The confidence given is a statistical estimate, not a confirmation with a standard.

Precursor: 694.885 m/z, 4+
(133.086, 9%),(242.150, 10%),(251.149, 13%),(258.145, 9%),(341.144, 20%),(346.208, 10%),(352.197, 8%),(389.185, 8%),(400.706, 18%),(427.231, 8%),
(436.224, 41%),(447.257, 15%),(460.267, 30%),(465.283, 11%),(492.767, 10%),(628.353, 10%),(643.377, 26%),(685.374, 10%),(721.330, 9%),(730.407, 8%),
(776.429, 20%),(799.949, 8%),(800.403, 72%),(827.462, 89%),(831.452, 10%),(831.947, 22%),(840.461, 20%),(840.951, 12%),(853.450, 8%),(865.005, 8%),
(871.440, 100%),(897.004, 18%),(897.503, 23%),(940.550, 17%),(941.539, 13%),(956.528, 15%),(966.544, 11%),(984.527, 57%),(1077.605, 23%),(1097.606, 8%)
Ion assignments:
* 346.208 = y3+ +AQK
* 447.257 = y4+ +T
* 643.377 = y6+ +PV
* 730.407 = y7+ +S
* 827.462 = y8+ +P
* 940.550 = y9+ +L
* 1077.605 = y10+ +H
* 776.429 = y14++
* 840.461 = y15++ +Q
* 897.004 = y16++ +L
* 460.267 = b3+ +RW(+3.99)L
* 628.353 = b5+ +PA
* 685.374 = b6+ +G
* 800.403 = b7+ +D
* 400.706 = b7++
* 871.440 = b8+ +A
* 436.224 = b8++
* 984.527 = b9+ +L
* 492.767 = b9++
* 1097.606 = b10+ +L
* 258.145 = y2-NH3+
* 831.452 = y15-H2O++
* 831.947 = y15-NH3++
* 865.005 = y16-CH4SO++
* 956.528 = a9+
* 242.150 = int(LQ)
* 251.149 = int(IH)
* 341.144 = int(PAGD)
* 352.197 = int(TIH)
* 389.185 = int(LQM(+15.99))
* 465.283 = int(ITIH)
* 897.503 = y16++ isotope
Ranking:
1) RW(+3.99)LPAGDALLQM(+15.99)ITIHLPSPVTAQK (0.85)
Matched intensity: 91% | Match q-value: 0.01 | From protein: Elongation factor 2 (EEF2, P13639) | Organism: Homo sapiens

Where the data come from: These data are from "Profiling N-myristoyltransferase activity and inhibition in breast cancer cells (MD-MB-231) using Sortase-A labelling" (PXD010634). The sample derives from Homo sapiens. Sample details: strain: MDA-MB-231; material: cell lysate; treatment: IMP-1088 (NMT inhibitor); dose: 100 nM; time: 24 h; medium: low-glucose DMEM with 10% FBS; extract: no SrtA control, biotin peptide enrichment. Protease for the digest: trypsin. Note that the data were acquired on Q Exactive with HCD fragmentation.